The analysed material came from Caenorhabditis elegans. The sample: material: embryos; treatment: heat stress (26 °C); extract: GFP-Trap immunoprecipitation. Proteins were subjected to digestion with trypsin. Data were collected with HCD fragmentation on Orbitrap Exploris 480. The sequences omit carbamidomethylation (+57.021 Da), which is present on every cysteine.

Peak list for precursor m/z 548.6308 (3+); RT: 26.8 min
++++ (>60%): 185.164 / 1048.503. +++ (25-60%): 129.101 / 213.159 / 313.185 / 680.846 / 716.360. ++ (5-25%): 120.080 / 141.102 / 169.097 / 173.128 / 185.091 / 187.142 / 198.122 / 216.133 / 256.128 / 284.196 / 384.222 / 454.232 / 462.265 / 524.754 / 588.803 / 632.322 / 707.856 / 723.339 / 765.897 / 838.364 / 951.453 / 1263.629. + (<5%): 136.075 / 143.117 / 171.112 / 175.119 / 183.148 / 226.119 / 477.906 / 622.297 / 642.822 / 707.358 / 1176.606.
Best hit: IVAPSKPLDTCSSIR
Probability correct: 99%
Other candidates: none
Formula: C70H122N20O23S
Precursor mass error: -0.4 ppm
Share of listed intensity explained: 86%
Cleavages seen: 12 of 14
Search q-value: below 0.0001
Species: Caenorhabditis elegans
Assigned peaks: 141.102 [internal AP-CO], 143.117 [internal VA-CO], 169.097 [internal AP], 171.112 [internal VA], 175.119 [y1], 185.091 [internal PS], 185.164 [a2], 198.122 [internal SK-H2O], 213.159 [b2], 216.133 [internal SK], 256.128 [internal APS], 284.196 [b3], 313.185 [internal PSK], 384.222 [internal APSK], 454.232 [y12+++], 462.265 [y4], 524.754 [y9++], 588.803 [y10++], 622.297 [y5], 632.322 [y11++], 680.846 [y12++], 707.358 [y13-H2O++], 707.856 [y13-NH3++], 716.360 [y13++], 723.339 [y6], 765.897 [y14++], 838.364 [y7], 951.453 [y8], 1048.503 [y9], 1176.606 [y10], 1263.629 [y11]